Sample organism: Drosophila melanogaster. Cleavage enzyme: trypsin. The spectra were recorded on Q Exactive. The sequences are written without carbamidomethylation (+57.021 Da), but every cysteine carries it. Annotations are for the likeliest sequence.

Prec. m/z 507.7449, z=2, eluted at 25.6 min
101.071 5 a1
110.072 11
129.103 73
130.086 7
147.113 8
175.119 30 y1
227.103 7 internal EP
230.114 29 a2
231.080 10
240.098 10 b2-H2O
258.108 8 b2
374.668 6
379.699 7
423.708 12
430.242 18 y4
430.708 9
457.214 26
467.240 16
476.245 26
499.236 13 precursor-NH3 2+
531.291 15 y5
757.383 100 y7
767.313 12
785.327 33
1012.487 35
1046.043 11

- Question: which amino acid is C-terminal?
  The residue is arginine (R).

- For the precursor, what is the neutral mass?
  Result 1013.475 Da; calc: (m/z − 1.00728) × 2.

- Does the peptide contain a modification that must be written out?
  No, none.

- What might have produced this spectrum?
  QEPETPGTR [0.98]

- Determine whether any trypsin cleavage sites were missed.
  No missed sites.